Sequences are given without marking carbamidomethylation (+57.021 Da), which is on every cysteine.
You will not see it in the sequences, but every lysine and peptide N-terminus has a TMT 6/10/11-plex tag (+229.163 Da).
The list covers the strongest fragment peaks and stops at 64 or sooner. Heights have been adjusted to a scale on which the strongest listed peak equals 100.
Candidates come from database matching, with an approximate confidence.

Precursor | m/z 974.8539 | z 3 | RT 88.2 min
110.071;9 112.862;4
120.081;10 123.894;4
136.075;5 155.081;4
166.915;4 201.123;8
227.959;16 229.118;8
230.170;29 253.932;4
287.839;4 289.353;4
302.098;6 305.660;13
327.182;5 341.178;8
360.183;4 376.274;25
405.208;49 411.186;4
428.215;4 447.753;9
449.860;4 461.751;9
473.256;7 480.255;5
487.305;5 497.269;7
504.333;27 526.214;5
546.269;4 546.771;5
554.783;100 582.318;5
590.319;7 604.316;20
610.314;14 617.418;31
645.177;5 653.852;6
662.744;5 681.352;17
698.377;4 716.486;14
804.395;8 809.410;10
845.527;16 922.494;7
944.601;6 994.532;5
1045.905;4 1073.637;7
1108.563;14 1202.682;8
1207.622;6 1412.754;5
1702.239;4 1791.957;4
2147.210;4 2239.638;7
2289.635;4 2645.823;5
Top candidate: ENHAQIADVVGEDLEEVEVLQK, 99%
PTMs: only the fixed ones; Molecular formula: C121[13C]8H210N30[15N]2O44; Monoisotopic mass: 2921.5388 Da; Mass error: +0.4 ppm; Matched intensity: 77%; Source protein: Spectrin alpha chain (alpha-Spec, P13395); Position in protein: 1093-1114; Protein's organism: Drosophila melanogaster; Measured neutral mass: 2921.540 Da; Residues whose order the peaks leave open: E1-N2, G11-D13
Fragment assignments: 110.071 -> immonium H | 201.123 -> internal DL-28 | 229.118 -> internal DL | 230.170 -> intact tag | 302.098 -> internal GED | 305.660 -> b3^2 | 341.178 -> b4^2 | 376.274 -> y1 | 405.208 -> b5^2 | 428.215 -> internal QIAD | 461.751 -> b6^2 | 473.256 -> b2 | 487.305 -> y2-17 | 497.269 -> b7^2 | 504.333 -> y2 | 546.269 -> b8-17^2 | 546.771 -> b8-17^2+i | 554.783 -> b8^2 | 582.318 -> a3 | 604.316 -> b9^2 | 610.314 -> b3 | 617.418 -> y3 | 653.852 -> b10^2 | 681.352 -> b4 | 716.486 -> y4 | 804.395 -> b13^2 | 809.410 -> b5 | 845.527 -> y5 | 922.494 -> b6 | 944.601 -> y6 | 1073.637 -> y7 | 1108.563 -> b8 | 1202.682 -> y8 | 1207.622 -> b9

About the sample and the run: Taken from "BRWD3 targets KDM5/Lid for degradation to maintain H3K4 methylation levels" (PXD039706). The biological material was derived from Drosophila melanogaster. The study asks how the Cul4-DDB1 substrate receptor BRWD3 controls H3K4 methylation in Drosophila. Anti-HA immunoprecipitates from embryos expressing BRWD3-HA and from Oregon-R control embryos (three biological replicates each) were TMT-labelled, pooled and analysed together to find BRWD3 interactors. Sample details: material: embryos; time: 18-24 h after egg laying; extract: anti-HA immunoprecipitation; mixed conditions: BRWD3-HA IP and Oregon-R control IP, 3 replicates each. The proteins were cleaved with trypsin. Acquisition: HCD on Orbitrap Fusion.